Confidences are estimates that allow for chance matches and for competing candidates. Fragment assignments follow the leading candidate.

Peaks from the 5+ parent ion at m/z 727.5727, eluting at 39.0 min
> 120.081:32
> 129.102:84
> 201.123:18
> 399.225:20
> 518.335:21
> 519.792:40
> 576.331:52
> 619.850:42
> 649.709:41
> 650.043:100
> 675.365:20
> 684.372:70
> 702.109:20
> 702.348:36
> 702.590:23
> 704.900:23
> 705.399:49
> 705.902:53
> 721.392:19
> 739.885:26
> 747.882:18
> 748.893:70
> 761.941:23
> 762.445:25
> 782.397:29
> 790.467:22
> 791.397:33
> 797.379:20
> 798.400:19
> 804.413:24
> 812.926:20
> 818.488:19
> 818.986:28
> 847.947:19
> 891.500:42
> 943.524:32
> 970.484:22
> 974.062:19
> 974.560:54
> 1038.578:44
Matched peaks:
  120.081 imm. F
  201.123 SL internal
  518.335 b4
  519.792 y9++
  576.331 y5
  619.850 y11++
  675.365 y12-H2O++
  684.372 y12++
  739.885 y13-H2O++
  747.882 b13++
  748.893 y13++
  782.397 b14-H2O++
  790.467 y7
  791.397 b14++
  804.413 y14-NH3++
  812.926 y14++
  847.947 b15++
  891.500 y8
  970.484 y17++
  1038.578 y9
Best match: KIYIAADKSNFNESLSNNQEESIFTTLGKICR 0.90
Modified residues: none; Monoisotopic mass: 3632.8145 Da; Precursor error: +3.5 ppm; Matched intensity: 49%; Backbone bonds with an ion: 12 of 31; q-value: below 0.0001; Residues the ladder does not order: K1-I4, A5-E13, S16-N18, S22-I23, T26-L27, G28-R32

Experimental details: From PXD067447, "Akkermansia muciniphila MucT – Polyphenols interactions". Sample organism: Akkermansia muciniphila ATCC BAA-835. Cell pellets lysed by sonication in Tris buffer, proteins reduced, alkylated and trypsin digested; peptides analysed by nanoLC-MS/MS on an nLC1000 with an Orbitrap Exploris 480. The sample: strain: MucT (ATCC BAA-835); material: cells; medium: basal medium; treatment: vehicle control; time: 21 h. Protease used: trypsin. Instrument: Orbitrap Exploris 480, HCD.